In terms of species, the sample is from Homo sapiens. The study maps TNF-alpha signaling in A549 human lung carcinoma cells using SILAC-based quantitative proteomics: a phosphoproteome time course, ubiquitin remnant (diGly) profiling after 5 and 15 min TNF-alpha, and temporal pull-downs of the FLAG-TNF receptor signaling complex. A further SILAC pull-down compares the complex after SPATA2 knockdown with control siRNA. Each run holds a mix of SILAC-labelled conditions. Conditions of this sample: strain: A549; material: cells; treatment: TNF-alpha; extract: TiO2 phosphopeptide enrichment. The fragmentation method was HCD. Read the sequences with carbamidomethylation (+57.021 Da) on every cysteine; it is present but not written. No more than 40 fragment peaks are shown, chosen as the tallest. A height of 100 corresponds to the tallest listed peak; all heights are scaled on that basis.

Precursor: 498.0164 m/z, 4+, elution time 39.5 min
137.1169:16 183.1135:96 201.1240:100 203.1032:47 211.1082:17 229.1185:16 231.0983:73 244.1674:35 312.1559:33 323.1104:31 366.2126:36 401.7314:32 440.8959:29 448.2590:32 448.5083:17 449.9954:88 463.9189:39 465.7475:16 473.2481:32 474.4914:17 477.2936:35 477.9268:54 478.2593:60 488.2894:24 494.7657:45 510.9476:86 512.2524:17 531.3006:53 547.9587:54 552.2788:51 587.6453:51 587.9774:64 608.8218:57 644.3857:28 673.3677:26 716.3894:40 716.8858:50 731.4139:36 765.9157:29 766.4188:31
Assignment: EVTEVSKLDGEASINNRK
Reliability: 0.99
Modifications: none
Precursor error: +9.6 ppm
Intensity explained: 64%
Cleavages seen: 10 of 17
Protein: Activator of 90 kDa heat shock protein ATPase homolog 1 (AHSA1, O95433)
Protein's organism: Homo sapiens
Neutral mass: 1988.036 Da
Order not fixed by the main ion series: E1-V2, T3-E4, S6-K7, G10-E11, N15-K18
Assignments:
201.12 a2+
203.10 TE-CO internal
211.11 b2-H2O+
229.12 b2+
231.10 TE internal
312.16 b3-H2O+
366.21 y6++
401.73 y7++
477.93 y13+++
478.26 y13+++ isotope
494.77 y9++
510.95 y14+++
531.30 y4+
552.28 y10++
587.65 y16+++
587.98 y16+++ isotope
608.82 y11++
644.39 y5+
716.39 y13++
716.89 y13++ isotope
731.41 y6+
765.92 y14++
766.42 y14++ isotope